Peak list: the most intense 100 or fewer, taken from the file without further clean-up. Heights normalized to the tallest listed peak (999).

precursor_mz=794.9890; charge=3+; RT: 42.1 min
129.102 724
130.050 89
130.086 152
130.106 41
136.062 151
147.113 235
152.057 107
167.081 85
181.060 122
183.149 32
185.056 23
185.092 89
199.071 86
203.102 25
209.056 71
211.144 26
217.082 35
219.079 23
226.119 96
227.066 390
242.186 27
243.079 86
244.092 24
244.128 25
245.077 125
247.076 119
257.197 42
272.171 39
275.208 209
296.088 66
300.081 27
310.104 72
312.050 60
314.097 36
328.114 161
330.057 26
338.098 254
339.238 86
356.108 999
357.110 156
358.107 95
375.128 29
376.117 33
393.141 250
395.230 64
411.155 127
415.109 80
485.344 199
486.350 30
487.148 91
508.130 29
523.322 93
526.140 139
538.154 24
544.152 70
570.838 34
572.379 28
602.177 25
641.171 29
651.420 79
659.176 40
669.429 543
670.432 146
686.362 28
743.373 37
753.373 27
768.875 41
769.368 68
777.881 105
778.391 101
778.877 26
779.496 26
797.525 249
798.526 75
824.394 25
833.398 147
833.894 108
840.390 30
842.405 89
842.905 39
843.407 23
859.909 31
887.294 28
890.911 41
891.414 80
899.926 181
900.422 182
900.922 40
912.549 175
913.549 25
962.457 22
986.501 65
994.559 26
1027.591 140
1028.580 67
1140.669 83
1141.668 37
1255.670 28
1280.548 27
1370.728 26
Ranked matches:
  [Gln->pyro-Glu]-QDEMDES[Phospho]DDDLDDKPSPIKK (prob. 0.99)
PTMs: cyclisation to pyroglutamate on the N-terminus and phosphorylation on S7; Theoretical neutral mass: 2381.9458 Da; Share of listed intensity explained: 70%; Cleavages seen: 14 of 19; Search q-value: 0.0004; Protein match: Arf-GAP with SH3 domain, ANK repeat and PH domain-containing protein 1 (Asap1, Q9QWY8); Species: Mus musculus; Neutral mass: 2381.945 Da; Residues whose order the peaks leave open: Q1-D2, E6-S7, L11-D12, P17-I18
Peaks accounted for:
356.108,b3
129.102,y1-H2O
669.429,y6
227.066,b2
338.098,b3-H2O
797.525,y7
147.113,y1
275.208,y2
485.344,y4
900.422,y16-H3PO4(2+) isotope
899.926,y16-H3PO4(2+)
912.549,y8
328.114,a3
357.110,b3 isotope
130.086,y1-NH3
670.432,y6 isotope
245.077,int. DE
247.076,int. MD
777.881,y14-H3PO4(2+)
358.107,int. DEM-H2O
523.322,int. PSPIK
487.148,b4
842.405,y15-H3PO4(2+)
185.092,int. PS
339.238,int. PIK
199.071,a2
167.081,int. PS-H2O
1140.669,y10
651.420,y6-H2O
798.526,y7 isotope
209.056,b2-H2O
395.230,int. PSPI
257.197,y2-H2O
130.106,y1-H2O isotope
900.922,y16-H3PO4(2+) 2nd isotope
842.905,y15-H3PO4(2+) isotope
743.373,y13(2+)
1141.668,y10 isotope
217.082,int. DE-CO
570.838,y10(2+)
376.117,int. DEM
183.149,int. PI-CO
486.350,y4 isotope
572.379,y5
242.186,int. IK
1370.728,y12
211.144,int. PI
602.177,b5
244.128,int. DK
913.549,y8 isotope
843.407,y15-H3PO4(2+) 2nd isotope
219.079,int. MD-CO

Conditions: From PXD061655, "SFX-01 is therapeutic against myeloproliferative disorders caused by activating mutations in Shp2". Taxon: Mus musculus. The study tests whether the sulforaphane complex SFX-01 inhibits hyperactive Shp2 in a Ptpn11 D61G mouse model of Noonan syndrome. For phosphoproteomics, CD11b+ myeloid bone marrow cells from wild-type or Ptpn11 D61G heterozygous mice were treated with PBS or 10 µM SFX-01 for 2 h, and their phosphopeptides were profiled. Conditions of this sample: material: CD11b+ myeloid bone marrow cells; genotype: Ptpn11 D61G heterozygous; time: 2 h; medium: serum-free medium; extract: TiO2-enriched phosphopeptides. The protein sample was treated with trypsin for digestion. MS instrument: Q Exactive.